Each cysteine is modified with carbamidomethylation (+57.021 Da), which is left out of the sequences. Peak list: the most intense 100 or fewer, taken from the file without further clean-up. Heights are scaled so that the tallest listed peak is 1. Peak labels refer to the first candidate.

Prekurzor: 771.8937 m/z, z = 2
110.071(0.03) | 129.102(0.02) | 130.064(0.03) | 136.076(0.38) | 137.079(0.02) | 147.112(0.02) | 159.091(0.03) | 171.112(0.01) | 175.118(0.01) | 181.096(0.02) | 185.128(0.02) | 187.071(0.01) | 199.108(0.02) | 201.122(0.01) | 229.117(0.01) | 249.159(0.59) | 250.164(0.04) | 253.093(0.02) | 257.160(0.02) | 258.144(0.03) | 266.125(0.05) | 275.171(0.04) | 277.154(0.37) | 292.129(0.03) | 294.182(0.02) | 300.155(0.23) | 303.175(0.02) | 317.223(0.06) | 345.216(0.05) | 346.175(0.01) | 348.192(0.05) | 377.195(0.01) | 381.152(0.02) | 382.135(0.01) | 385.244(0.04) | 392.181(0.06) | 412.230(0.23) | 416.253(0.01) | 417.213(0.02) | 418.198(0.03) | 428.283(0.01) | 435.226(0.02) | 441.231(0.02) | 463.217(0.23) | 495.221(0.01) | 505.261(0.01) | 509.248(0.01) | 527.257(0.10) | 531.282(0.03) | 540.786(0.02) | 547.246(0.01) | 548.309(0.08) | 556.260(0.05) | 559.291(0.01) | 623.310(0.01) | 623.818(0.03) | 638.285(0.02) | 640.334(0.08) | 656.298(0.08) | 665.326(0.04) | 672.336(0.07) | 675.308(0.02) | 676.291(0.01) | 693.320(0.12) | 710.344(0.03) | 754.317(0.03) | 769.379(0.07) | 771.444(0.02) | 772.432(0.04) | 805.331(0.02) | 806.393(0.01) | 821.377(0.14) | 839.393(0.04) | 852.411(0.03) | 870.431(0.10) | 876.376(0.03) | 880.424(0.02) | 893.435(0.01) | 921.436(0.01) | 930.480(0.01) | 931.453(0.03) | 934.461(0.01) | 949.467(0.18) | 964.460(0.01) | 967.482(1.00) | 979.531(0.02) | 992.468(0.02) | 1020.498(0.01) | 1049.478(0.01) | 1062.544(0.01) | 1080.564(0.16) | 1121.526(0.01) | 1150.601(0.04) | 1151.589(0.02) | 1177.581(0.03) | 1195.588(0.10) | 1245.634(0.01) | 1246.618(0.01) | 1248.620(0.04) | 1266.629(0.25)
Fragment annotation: y1 +K at 147.112; y2 +Q at 275.171; y3 +H at 412.230; y4 +D at 527.257; y5 +E at 656.298; y6 +L at 769.379; y7 +T at 870.431; y8 +P at 967.482; y9 +L at 1080.564; y9^2+ at 540.786; y10 +D at 1195.588; y11 +A at 1266.629; b2 +YL at 277.154; b3 +A at 348.192; b4 +D at 463.217; y1-18 at 129.102; y2-18 at 257.160; y2-17 at 258.144; y4-18 at 509.248; y5-18 at 638.285; y7-18 at 852.411; y8-18 at 949.467; y10-18 at 1177.581; y11-18 at 1248.620; a2 at 249.159; a4 at 435.226; internal PT-28 at 171.112; internal PT-18 at 181.096; internal LA at 185.128; internal AD at 187.071; internal PT at 199.108; internal DL-28 at 201.122; internal DL at 229.117; internal DH at 253.093; internal HQ at 266.125; internal LAD at 300.155; internal DHQ at 381.152; internal EDH at 382.135; internal PTLE at 441.231; internal LEDH at 495.221; internal PTLED at 556.260; internal PTLEDH at 693.320; immonium H at 110.071; immonium Y at 136.076; immonium Y M+1 at 137.079; a2 M+1 at 250.164
Candidate: YLADLPTLEDHQK
Estimated confidence: 99%
PTMs: none | Error: +0.2 ppm | Backbone bonds with an ion: 11 of 12 | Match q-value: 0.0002 | Neutral mass: 1541.773 Da | Order taken from the database: Y1-L2

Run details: The study provides deep-scale proteomes of cell lines used in SARS-CoV-2 research (Calu-3, Caco-2, ACE2-transfected A549 and Vero E6) and follows proteome changes in Vero E6 cells on viral infection. It also builds spectral libraries for DIA and PRM assays of SARS-CoV-2 proteins. The proteins had been digested by trypsin. The data come from Orbitrap Fusion Lumos.